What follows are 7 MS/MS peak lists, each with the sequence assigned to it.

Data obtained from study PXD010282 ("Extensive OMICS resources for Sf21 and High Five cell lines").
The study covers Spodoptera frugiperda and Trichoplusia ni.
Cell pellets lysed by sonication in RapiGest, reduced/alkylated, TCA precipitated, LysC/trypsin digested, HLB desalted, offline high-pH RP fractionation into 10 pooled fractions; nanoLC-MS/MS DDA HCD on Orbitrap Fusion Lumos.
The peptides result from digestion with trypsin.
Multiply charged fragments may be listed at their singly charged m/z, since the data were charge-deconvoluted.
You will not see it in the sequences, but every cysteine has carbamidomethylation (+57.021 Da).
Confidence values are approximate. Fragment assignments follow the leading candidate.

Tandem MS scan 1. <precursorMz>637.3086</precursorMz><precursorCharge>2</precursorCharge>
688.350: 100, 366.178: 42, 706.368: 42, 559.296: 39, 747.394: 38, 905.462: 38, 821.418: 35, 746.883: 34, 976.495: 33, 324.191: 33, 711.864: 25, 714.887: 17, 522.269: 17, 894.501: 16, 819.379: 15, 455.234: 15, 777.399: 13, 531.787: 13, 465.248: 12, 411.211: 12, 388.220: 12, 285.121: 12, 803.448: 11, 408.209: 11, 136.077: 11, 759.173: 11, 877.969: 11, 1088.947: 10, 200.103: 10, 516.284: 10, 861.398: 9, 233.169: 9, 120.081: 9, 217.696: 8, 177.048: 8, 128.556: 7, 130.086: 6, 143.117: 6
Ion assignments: 688.350 is y7; 819.379 is y8; 324.191 is b3; 455.234 is b4; 130.086 is y1-NH3
Call: (pyro)-QIVMMPAGGMQK, 90%
Explained intensity: 22%
Bond coverage: 3 of 11

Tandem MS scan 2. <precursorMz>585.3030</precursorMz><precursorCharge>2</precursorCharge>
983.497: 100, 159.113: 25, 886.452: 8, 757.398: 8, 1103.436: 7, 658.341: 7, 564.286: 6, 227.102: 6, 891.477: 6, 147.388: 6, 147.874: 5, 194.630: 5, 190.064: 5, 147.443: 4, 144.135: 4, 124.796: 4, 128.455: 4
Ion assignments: 658.341 is y6; 757.398 is y7; 886.452 is y8; 983.497 is y9; 159.113 is a2; 227.102 is internal PE
Call: SVPEVTHMAAK, 90%
Explained intensity: 74%
Bond coverage: 4 of 10

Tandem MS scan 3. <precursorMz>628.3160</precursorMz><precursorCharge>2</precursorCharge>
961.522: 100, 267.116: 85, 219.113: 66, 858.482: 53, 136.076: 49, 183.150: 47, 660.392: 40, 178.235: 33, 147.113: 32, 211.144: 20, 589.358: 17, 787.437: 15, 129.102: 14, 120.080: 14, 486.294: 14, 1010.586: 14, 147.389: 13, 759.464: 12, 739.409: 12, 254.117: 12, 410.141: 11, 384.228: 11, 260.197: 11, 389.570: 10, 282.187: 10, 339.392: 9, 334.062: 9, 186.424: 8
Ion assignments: 147.113 is y1; 260.197 is y2; 589.358 is y5; 660.392 is y6; 759.464 is y7; 961.522 is y9; 410.141 is b3; 129.102 is y1-H2O; 267.116 is a2; 136.076 is Imm-Y
Call: YMDSVAESILK, 99%
Explained intensity: 50%
Bond coverage: 7 of 10

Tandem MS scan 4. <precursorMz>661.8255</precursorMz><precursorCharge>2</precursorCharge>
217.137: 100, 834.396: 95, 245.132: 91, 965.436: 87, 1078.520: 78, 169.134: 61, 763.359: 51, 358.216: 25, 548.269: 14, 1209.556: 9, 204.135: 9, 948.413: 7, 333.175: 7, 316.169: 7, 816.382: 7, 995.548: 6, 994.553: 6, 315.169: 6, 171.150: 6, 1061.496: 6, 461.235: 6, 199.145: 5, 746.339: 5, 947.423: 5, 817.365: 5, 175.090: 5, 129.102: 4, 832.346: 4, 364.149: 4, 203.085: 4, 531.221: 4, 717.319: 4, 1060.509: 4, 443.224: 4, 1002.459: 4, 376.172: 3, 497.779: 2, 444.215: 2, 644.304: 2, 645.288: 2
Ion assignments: 204.135 is y2; 333.175 is y3; 461.235 is y4; 548.269 is y5; 763.359 is y7; 834.396 is y8; 965.436 is y9; 1078.520 is y10; 1209.556 is y11; 245.132 is b2; 358.216 is b3; 129.102 is y1-H2O; 315.169 is y3-H2O; 443.224 is y4-H2O; 644.304 is y6-H2O; 645.288 is y6-NH3; 746.339 is y7-NH3; 816.382 is y8-H2O; 817.365 is y8-NH3; 947.423 is y9-H2O; 948.413 is y9-NH3; 1060.509 is y10-H2O; 1061.496 is y10-NH3; 217.137 is a2; 175.090 is internal MA-CO; 203.085 is internal MA; 316.169 is internal LMA; 376.172 is internal MLM
Call: LMLMATNSQEGK, 99%
Explained intensity: 86%
Bond coverage: 9 of 11

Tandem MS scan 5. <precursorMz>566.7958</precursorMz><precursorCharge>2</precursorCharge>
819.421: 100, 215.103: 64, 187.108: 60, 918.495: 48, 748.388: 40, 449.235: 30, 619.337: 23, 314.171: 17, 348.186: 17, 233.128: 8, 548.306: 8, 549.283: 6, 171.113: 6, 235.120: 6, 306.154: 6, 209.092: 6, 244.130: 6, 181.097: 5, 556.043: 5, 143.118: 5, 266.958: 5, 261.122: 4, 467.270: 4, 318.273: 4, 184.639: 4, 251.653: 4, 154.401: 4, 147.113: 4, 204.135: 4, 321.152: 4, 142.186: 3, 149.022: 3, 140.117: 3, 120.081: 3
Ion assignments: 147.113 is y1; 204.135 is y2; 348.186 is y4; 449.235 is y5; 548.306 is y6; 619.337 is y7; 748.388 is y8; 819.421 is y9; 918.495 is y10; 215.103 is b2; 314.171 is b3; 187.108 is a2; 143.118 is internal VA-CO; 171.113 is internal VA
Call: DVVAEAVTGSGK, 99%
Explained intensity: 82%
Bond coverage: 9 of 11

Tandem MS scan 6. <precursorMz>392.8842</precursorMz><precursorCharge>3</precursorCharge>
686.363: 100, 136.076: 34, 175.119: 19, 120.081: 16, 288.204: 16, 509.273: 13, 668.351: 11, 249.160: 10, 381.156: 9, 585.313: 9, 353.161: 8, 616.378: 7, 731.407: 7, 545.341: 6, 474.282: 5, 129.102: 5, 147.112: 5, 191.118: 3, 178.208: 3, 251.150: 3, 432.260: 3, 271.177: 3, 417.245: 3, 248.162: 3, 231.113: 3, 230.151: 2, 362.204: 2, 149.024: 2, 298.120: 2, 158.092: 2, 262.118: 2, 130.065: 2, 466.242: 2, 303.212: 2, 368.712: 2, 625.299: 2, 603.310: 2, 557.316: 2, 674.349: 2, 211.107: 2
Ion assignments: 147.112 is y1; 303.212 is y2; 432.260 is y3; 545.341 is y4; 616.378 is y5; 731.407 is y6; 129.102 is y1-H2O; 211.107 is b2-NH3; 120.081 is Imm-F
Call: VQFADALERK, 90%
Explained intensity: 16%
Bond coverage: 6 of 9

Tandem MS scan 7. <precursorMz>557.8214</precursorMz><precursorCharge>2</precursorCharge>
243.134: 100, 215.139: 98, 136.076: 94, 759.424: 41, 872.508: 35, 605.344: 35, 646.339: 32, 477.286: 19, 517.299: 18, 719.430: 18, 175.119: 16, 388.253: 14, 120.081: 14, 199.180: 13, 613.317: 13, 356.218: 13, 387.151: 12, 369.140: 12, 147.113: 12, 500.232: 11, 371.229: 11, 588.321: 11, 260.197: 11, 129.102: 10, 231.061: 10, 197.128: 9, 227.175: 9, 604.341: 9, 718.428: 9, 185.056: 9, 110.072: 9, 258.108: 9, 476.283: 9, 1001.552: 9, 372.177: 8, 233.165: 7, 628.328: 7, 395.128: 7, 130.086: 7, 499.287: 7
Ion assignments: 147.113 is y1; 260.197 is y2; 388.253 is y3; 517.299 is y4; 646.339 is y5; 759.424 is y6; 872.508 is y7; 1001.552 is y8; 243.134 is b2; 356.218 is b3; 129.102 is y1-H2O; 130.086 is y1-NH3; 371.229 is y3-NH3; 499.287 is y4-H2O; 628.328 is y5-H2O; 215.139 is a2; 199.180 is internal IL-CO; 227.175 is internal IL; 258.108 is internal EQ; 369.140 is internal EEQ-H2O; 372.177 is internal LEE; 387.151 is internal EEQ; 500.232 is internal LEEQ
Call: LEILEEQLK, 99%
Explained intensity: 63%
Bond coverage: 8 of 8